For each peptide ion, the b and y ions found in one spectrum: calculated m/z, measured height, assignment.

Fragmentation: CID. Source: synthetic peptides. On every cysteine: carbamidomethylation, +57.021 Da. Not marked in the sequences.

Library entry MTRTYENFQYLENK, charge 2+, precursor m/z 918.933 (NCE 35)
1. 1705.82  0.1 y13
2. 1690.75  16.0 b13
3. 1604.77  0.2 y12
4. 1576.71  83.3 b12
5. 1448.67  75.5 y11
6. 1447.67  67.6 b11
7. 1347.62  4.9 y10
8. 1334.58  69.1 b10
9. 1184.56  7.6 y9
10. 1171.52  100.0 b9
11. 1055.52  33.9 y8
12. 1043.46  37.0 b8
13. 941.47  13.3 y7
14. 896.39  39.8 b7
15. 853.41  6.5 y13++
16. 845.88  4.2 b13++
17. 802.89  3.7 y12++
18. 794.40  15.5 y6
19. 788.86  3.6 b12++
20. 782.35  54.2 b6
21. 724.84  4.0 y11++
22. 724.34  4.0 b11++
23. 674.31  1.0 y10++
24. 667.80  25.0 b10++
25. 666.35  41.7 y5
26. 653.31  12.8 b5
27. 586.26  8.7 b9++
28. 528.26  0.9 y8++
29. 522.23  6.0 b8++
30. 503.28  26.8 y4
31. 490.24  4.5 b4
32. 471.24  0.5 y7++
33. 448.70  0.4 b7++
34. 390.20  15.8 y3
35. 389.20  7.9 b3
36. 261.16  10.0 y2

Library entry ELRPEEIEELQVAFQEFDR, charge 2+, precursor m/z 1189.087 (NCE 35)
1. 1978.94  100.0 y16
2. 1940.96  29.2 b16
3. 1881.89  2.7 y15
4. 1811.92  14.1 b15
5. 1752.84  63.7 y14
6. 1683.86  18.9 b14
7. 1623.80  61.6 y13
8. 1536.79  31.5 b13
9. 1510.72  33.3 y12
10. 1465.75  34.8 b12
11. 1381.67  92.8 y11
12. 1366.68  25.3 b11
13. 1252.63  92.2 y10
14. 1238.63  17.5 b10
15. 1139.55  31.1 y9
16. 1125.54  80.9 b9
17. 1102.03  2.9 b18++
18. 1068.02  26.3 y17++
19. 1044.52  1.4 b17++
20. 1011.49  32.9 y8
21. 996.50  60.2 b8
22. 989.97  6.4 y16++
23. 970.98  3.1 b16++
24. 912.42  55.1 y7
25. 906.46  0.9 b15++
26. 876.93  0.7 y14++
27. 867.46  16.1 b7
28. 842.43  8.7 b14++
29. 841.38  35.2 y6
30. 812.40  1.0 y13++
31. 768.90  2.0 b13++
32. 754.37  34.1 b6
33. 733.38  2.2 b12++
34. 694.32  12.1 y5
35. 691.34  1.1 y11++
36. 683.85  1.0 b11++
37. 625.33  31.9 b5
38. 619.82  1.0 b10++
39. 570.28  1.1 y9++
40. 566.26  5.9 y4
41. 563.27  1.9 b9++
42. 496.29  7.0 b4
43. 437.21  17.0 y3
44. 399.24  17.2 b3

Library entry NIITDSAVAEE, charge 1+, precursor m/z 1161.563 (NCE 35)
1. 1047.52  0.4 y10
2. 1014.51  100.0 b10
3. 934.44  8.2 y9
4. 885.47  61.8 b9
5. 821.35  9.1 y8
6. 814.43  95.0 b8
7. 720.30  2.6 y7
8. 715.36  23.6 b7
9. 644.33  3.9 b6
10. 605.28  2.9 y6
11. 557.29  3.2 b5
12. 518.25  0.7 y5
13. 447.21  0.6 y4
14. 442.27  1.4 b4
15. 348.14  0.2 y3
16. 341.22  1.2 b3

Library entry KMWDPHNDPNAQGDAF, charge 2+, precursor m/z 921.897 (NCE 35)
1. 1714.69  0.6 y15
2. 1606.67  0.1 b14
3. 1583.65  1.3 y14
4. 1491.64  0.2 b13
5. 1434.62  1.8 b12
6. 1397.57  3.6 y13
7. 1306.56  8.0 b11
8. 1282.54  100.0 y12
9. 1235.53  3.6 b10
10. 1185.49  1.9 y11
11. 1121.48  0.5 b9
12. 1048.43  3.7 y10
13. 1024.43  38.4 b8
14. 934.39  1.9 y9
15. 909.40  4.6 b7
16. 857.85  4.2 y15++
17. 839.36  40.9 b15++
18. 819.36  34.0 y8
19. 803.84  33.8 b14++
20. 795.36  13.4 b6
21. 792.33  3.1 y14++
22. 746.33  5.6 b13++
23. 722.31  0.5 y7
24. 717.81  9.3 b12++
25. 699.29  0.6 y13++
26. 658.30  0.4 b5
27. 653.79  4.0 b11++
28. 641.78  0.8 y12++
29. 618.27  0.5 b10++
30. 608.27  2.0 y6
31. 593.25  0.3 y11++
32. 561.25  65.3 b4
33. 561.25  65.3 b9++
34. 537.23  2.9 y5
35. 512.72  0.4 b8++
36. 446.22  3.5 b3
37. 409.17  0.5 y4
38. 352.15  0.1 y3
39. 260.14  0.1 b2

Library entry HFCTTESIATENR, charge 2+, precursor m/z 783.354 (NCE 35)
1. 1428.64  21.5 y12
2. 1391.59  2.1 b12
3. 1281.57  100.0 y11
4. 1277.55  7.0 b11
5. 1148.50  3.5 b10
6. 1121.54  42.9 y10
7. 1047.46  12.4 b9
8. 1020.50  22.2 y9
9. 976.42  10.1 b8
10. 919.45  15.8 y8
11. 863.34  3.9 b7
12. 790.41  16.7 y7
13. 776.30  7.4 b6
14. 714.82  6.1 y12++
15. 703.37  9.6 y6
16. 647.26  2.6 b5
17. 641.29  0.6 y11++
18. 639.28  0.8 b11++
19. 590.29  24.3 y5
20. 574.76  2.3 b10++
21. 561.28  0.1 y10++
22. 546.21  2.9 b4
23. 524.23  0.3 b9++
24. 519.25  11.4 y4
25. 445.17  2.7 b3
26. 432.17  30.6 b7++
27. 418.20  4.0 y3
28. 388.66  0.2 b6++
29. 352.19  2.2 y6++
30. 289.16  7.5 y2
31. 285.13  28.8 b2

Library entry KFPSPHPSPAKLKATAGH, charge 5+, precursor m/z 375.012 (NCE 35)
1. 1177.67  0.1 y12
2. 1046.54  0.1 b10
3. 993.58  0.1 y10
4. 878.45  0.1 b8
5. 858.48  0.1 b17++
6. 825.49  0.2 y8
7. 794.45  0.1 b15++
8. 708.41  0.1 b13++
9. 706.39  1.0 y14++
10. 697.40  1.3 y7
11. 694.37  0.5 b6
12. 657.87  0.7 y13++
13. 644.36  0.9 b12++
14. 589.34  11.6 y12++
15. 584.32  1.7 y6
16. 581.65  0.4 y17+++
17. 557.31  2.6 b5
18. 532.63  26.3 y16+++
19. 529.97  0.9 b15+++
20. 523.77  5.3 b10++
21. 500.28  12.8 y15+++
22. 497.30  24.8 y10++
23. 496.29  1.8 b14+++
24. 488.26  8.8 b9++
25. 472.61  6.5 b13+++
26. 471.27  13.4 y14+++
27. 460.26  1.5 b4
28. 456.22  5.4 y5
29. 448.77  6.0 y9++
30. 439.73  10.9 b8++
31. 438.91  18.9 y13+++
32. 429.91  10.4 b12+++
33. 413.25  7.4 y8++
34. 393.23  100.0 y12+++
35. 392.22  1.9 b11+++
36. 385.18  3.1 y4
37. 373.22  0.1 b3
38. 360.88  0.4 y11+++
39. 349.52  12.0 b10+++
40. 349.20  12.0 y7++
41. 347.69  13.2 b6++
42. 331.87  5.1 y10+++
43. 325.84  3.2 b9+++
44. 299.52  0.6 y9+++
45. 292.66  3.4 y6++
46. 284.14  7.4 y3
47. 279.16  1.5 b5++
48. 276.17  3.7 b2
49. 275.84  3.7 y8+++
50. 264.48  1.0 b7+++
51. 233.14  0.7 y7+++
52. 232.13  1.8 b6+++
53. 230.63  0.2 b4++
54. 228.61  1.9 y5++
55. 213.10  2.3 y2
56. 195.44  0.6 y6+++
57. 193.10  1.1 y4++
58. 187.12  0.4 b3++
59. 156.08  5.1 y1
60. 142.57  0.1 y3++
61. 107.05  0.1 y2++

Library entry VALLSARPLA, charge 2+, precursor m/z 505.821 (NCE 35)
1. 921.59  0.5 b9
2. 911.57  1.6 y9
3. 840.53  20.7 y8
4. 808.50  0.9 b8
5. 727.45  35.4 y7
6. 711.45  41.8 b7
7. 614.36  100.0 y6
8. 555.35  9.4 b6
9. 527.33  39.7 y5
10. 484.31  19.4 b5
11. 461.30  30.4 b9++
12. 456.29  25.7 y4
13. 456.29  25.7 y9++
14. 420.77  27.0 y8++
15. 404.76  4.0 b8++
16. 397.28  44.7 b4
17. 364.23  1.1 y7++
18. 356.23  1.2 b7++
19. 300.19  32.2 y3
20. 284.20  35.3 b3
21. 264.17  0.1 y5++
22. 203.14  0.7 y2
23. 171.11  9.1 b2

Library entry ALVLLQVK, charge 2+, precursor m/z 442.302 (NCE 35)
1. 812.56  0.4 y7
2. 737.49  6.9 b7
3. 699.48  100.0 y6
4. 638.42  3.6 b6
5. 600.41  56.2 y5
6. 510.36  9.0 b5
7. 487.32  32.9 y4
8. 406.78  3.7 y7++
9. 397.28  17.6 b4
10. 374.24  16.5 y3
11. 350.24  22.4 y6++
12. 284.20  25.6 b3
13. 246.18  3.5 y2
14. 244.17  0.1 y4++
15. 185.13  34.1 b2
16. 147.11  1.7 y1

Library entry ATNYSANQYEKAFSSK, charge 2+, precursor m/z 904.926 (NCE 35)
1. 1662.74  6.4 b15
2. 1636.76  3.6 y14
3. 1575.71  14.9 b14
4. 1522.72  12.8 y13
5. 1488.68  47.9 b13
6. 1359.65  91.6 y12
7. 1341.61  43.8 b12
8. 1272.62  67.1 y11
9. 1270.57  6.1 b11
10. 1201.58  80.9 y10
11. 1142.47  17.2 b10
12. 1087.54  25.1 y9
13. 1013.43  7.1 b9
14. 959.48  61.8 y8
15. 869.41  17.1 y15++
16. 850.37  13.3 b8
17. 831.87  3.7 b15++
18. 818.88  100.0 y14++
19. 796.42  39.7 y7
20. 788.36  9.4 b14++
21. 761.86  36.9 y13++
22. 744.84  5.1 b13++
23. 722.31  8.9 b7
24. 680.33  33.7 y12++
25. 671.31  9.8 b12++
26. 667.38  58.9 y6
27. 636.81  4.8 y11++
28. 608.27  6.9 b6
29. 601.30  6.7 y10++
30. 544.27  1.6 y9++
31. 539.28  51.7 y5
32. 537.23  7.2 b5
33. 480.25  0.3 y8++
34. 468.25  38.3 y4
35. 450.20  15.4 b4
36. 321.18  30.6 y3
37. 287.14  4.7 b3

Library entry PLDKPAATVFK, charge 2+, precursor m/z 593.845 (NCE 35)
1. 1089.63  2.5 y10
2. 1040.58  11.7 b10
3. 976.55  33.1 y9
4. 893.51  18.1 b9
5. 861.52  19.4 y8
6. 794.44  3.7 b8
7. 733.42  100.0 y7
8. 693.39  3.4 b7
9. 636.37  3.1 y6
10. 622.36  1.6 b6
11. 565.33  10.8 y5
12. 551.32  2.4 b5
13. 545.32  15.1 y10++
14. 494.30  3.9 y4
15. 488.78  9.7 y9++
16. 454.27  20.0 b4
17. 447.26  1.8 b9++
18. 431.26  5.7 y8++
19. 397.72  0.5 b8++
20. 393.25  2.6 y3
21. 367.22  2.2 y7++
22. 347.20  0.1 b7++
23. 326.17  25.9 b3
24. 311.68  0.2 b6++
25. 294.18  10.2 y2
26. 283.17  0.1 y5++
27. 276.16  2.8 b5++
28. 211.14  4.8 b2

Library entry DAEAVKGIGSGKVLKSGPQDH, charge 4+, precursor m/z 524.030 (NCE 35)
1. 1325.74  1.0 b14
2. 1212.66  0.6 b13
3. 1113.59  0.2 b12
4. 1108.61  0.1 y10
5. 985.49  0.5 b11
6. 980.52  2.9 y9
7. 954.02  0.5 y19++
8. 928.47  1.6 b10
9. 912.00  0.7 b19++
10. 889.50  0.2 y18++
11. 881.45  3.6 y8
12. 853.98  0.7 y17++
13. 841.44  2.1 b9
14. 804.45  7.9 y16++
15. 799.45  1.5 b17++
16. 784.42  7.1 b8
17. 770.94  0.8 b16++
18. 768.36  6.6 y7
19. 740.40  43.2 y15++
20. 727.42  26.8 b15++
21. 711.89  3.5 y14++
22. 671.34  10.7 b7
23. 663.37  9.8 b14++
24. 660.03  15.0 y20+++
25. 655.35  56.6 y13++
26. 646.68  34.5 b20+++
27. 640.27  24.3 y6
28. 636.35  100.0 y19+++
29. 626.84  8.5 y12++
30. 614.31  4.2 b6
31. 608.34  3.0 b19+++
32. 583.32  5.7 y11++
33. 569.66  44.1 y17+++
34. 557.30  0.3 b12++
35. 554.81  5.9 y10++
36. 553.24  10.6 y5
37. 536.63  46.7 y16+++
38. 514.29  2.8 b16+++
39. 496.22  20.8 y4
40. 493.94  24.5 y15+++
41. 493.25  1.3 b11++
42. 490.76  30.8 y9++
43. 486.22  13.6 b5
44. 485.28  5.5 b15+++
45. 474.93  0.3 y14+++
46. 442.59  1.6 b14+++
47. 441.23  10.7 y8++
48. 437.23  20.7 y13+++
49. 421.22  1.3 b9++
50. 418.23  7.0 y12+++
51. 399.16  2.3 y3
52. 392.71  0.3 b8++
53. 389.22  5.9 y11+++
54. 387.15  13.3 b4
55. 384.69  5.7 y7++
56. 370.21  7.5 y10+++
57. 336.17  0.6 b7++
58. 320.64  8.7 y6++
59. 316.11  12.9 b3
60. 307.66  0.8 b6++
61. 277.12  3.1 y5++
62. 271.10  3.2 y2
63. 248.61  7.9 y4++
64. 200.08  0.1 y3++
65. 187.07  17.5 b2
66. 156.08  6.6 y1

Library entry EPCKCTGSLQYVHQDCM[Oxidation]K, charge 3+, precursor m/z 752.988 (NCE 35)
1. 1481.65  0.5 y12
2. 1424.63  2.8 y11
3. 1423.63  4.6 b12
4. 1224.51  4.4 y9
5. 1161.50  2.0 b10
6. 1096.46  19.0 y8
7. 1064.46  13.0 y17++
8. 1033.44  5.6 b9
9. 935.92  14.9 y15++
10. 933.39  27.1 y7
11. 920.36  3.9 b8
12. 902.39  19.7 b15++
13. 844.88  6.0 b14++
14. 834.32  51.5 y6
15. 833.33  4.1 b7
16. 791.85  22.6 y13++
17. 776.31  7.4 b6
18. 741.33  100.0 y12++
19. 712.32  30.2 b12++
20. 697.26  35.1 y5
21. 675.26  11.6 b5
22. 669.30  20.8 y10++
23. 662.79  22.0 b11++
24. 612.76  7.2 y9++
25. 581.26  12.0 b10++
26. 569.21  18.2 y4
27. 548.73  11.7 y8++
28. 517.23  7.1 b9++
29. 515.23  6.1 b4
30. 467.20  7.5 y7++
31. 454.18  24.6 y3
32. 417.67  20.4 y6++
33. 388.66  4.3 b6++
34. 387.13  7.7 b3
35. 349.14  3.7 y5++
36. 338.13  5.1 b5++
37. 294.15  4.0 y2
38. 285.11  1.1 y4++
39. 258.12  7.6 b4++
40. 227.10  3.8 b2

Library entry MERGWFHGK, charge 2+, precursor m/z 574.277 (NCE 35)
1. 1016.51  1.8 y8
2. 1001.44  21.9 b8
3. 944.42  100.0 b7
4. 887.46  8.4 y7
5. 807.36  69.3 b6
6. 731.36  11.0 y6
7. 674.34  1.2 y5
8. 660.29  22.1 b5
9. 508.76  7.4 y8++
10. 501.22  85.4 b8++
11. 488.26  18.3 y4
12. 474.21  7.0 b4
13. 472.71  51.6 b7++
14. 444.24  41.1 y7++
15. 417.19  9.4 b3
16. 404.18  4.9 b6++
17. 366.18  0.6 y6++
18. 341.19  21.9 y3
19. 337.67  1.5 y5++
20. 261.09  7.1 b2
21. 204.13  24.8 y2

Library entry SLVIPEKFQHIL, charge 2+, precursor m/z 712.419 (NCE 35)
1. 1336.80  0.5 y11
2. 1292.74  1.2 b11
3. 1223.71  2.1 y10
4. 1179.65  8.1 b10
5. 1124.65  6.0 y9
6. 1042.59  7.5 b9
7. 1011.56  58.3 y8
8. 914.53  4.6 b8
9. 914.51  4.6 y7
10. 785.47  4.3 y6
11. 767.47  7.2 b7
12. 668.90  12.1 y11++
13. 657.37  8.8 y5
14. 646.87  100.0 b11++
15. 639.37  7.0 b6
16. 612.36  19.0 y10++
17. 590.33  58.6 b10++
18. 562.83  23.2 y9++
19. 521.80  2.5 b9++
20. 510.33  4.3 b5
21. 510.30  4.3 y4
22. 506.28  19.2 y8++
23. 413.28  13.7 b4
24. 393.24  0.8 y6++
25. 384.24  1.9 b7++
26. 382.24  2.6 y3
27. 300.19  34.9 b3
28. 245.19  3.8 y2
29. 201.12  0.9 b2